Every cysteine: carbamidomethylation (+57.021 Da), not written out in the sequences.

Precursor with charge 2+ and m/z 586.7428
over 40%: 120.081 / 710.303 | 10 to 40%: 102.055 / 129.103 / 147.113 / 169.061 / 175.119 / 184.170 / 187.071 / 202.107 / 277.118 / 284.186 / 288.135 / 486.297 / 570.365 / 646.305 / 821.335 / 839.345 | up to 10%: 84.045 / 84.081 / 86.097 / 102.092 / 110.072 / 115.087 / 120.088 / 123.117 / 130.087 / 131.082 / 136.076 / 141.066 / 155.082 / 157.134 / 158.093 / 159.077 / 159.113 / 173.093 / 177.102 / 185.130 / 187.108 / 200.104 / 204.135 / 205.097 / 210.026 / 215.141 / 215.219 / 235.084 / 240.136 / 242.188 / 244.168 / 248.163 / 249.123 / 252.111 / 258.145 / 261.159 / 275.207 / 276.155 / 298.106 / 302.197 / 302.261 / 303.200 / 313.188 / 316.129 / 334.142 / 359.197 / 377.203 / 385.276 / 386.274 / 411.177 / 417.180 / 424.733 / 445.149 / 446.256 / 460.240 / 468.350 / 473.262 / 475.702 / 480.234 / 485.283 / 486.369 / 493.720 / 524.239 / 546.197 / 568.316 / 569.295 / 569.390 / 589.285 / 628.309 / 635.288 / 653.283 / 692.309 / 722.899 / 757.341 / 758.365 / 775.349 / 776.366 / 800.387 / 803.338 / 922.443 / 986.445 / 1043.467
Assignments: 147.113: y1 +K, 276.155: y2 +E, 377.203: y3 +T, 524.239: y4 +M[+15.9949], 653.283: y5 +E, 710.303: y6 +G, 839.345: y7 +E, 187.071: b2 +EG, 334.142: b3 +F, 129.103: y1-18, 130.087: y1-17, 258.145: y2-18, 460.240: y4-64, 589.285: y5-64, 646.305: y6-64, 775.349: y7-64, 821.335: y7-18, 169.061: b2-18, 316.129: b3-18, 102.055: a1, 159.077: a2, 177.102: internal GF-28, 205.097: internal GF, 249.123: internal FE-28, 277.118: internal FE, 84.045: immonium E-18, 84.081: immonium K-17, 120.081: immonium F
Likeliest peptide: EGFEGEM[+15.9949]TEK
Probability: 0.99
PTMs: oxidation on M7
Elemental formula: C48H73N11O21S
Theoretical neutral mass: 1171.4703 Da
Error: +0.6 ppm
Matched intensity: 57%
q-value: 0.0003
Source protein: Proteasome alpha-type subunits domain-containing protein (Esi_0363_0007, D7FZD1)
Protein positions: 197-206
Measured neutral mass: 1171.471 Da
Residues whose order the peaks leave open: E1-G2

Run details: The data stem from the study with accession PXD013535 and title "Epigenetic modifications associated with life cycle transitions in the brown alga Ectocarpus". Sample from Ectocarpus siliculosus. Sample details: strain: Ec32; material: histones from isolated nuclei; extract: acid-extracted histones, SDS-PAGE gel band, protease digest. Protease used: trypsin. Acquisition: HCD on Q Exactive HF-X.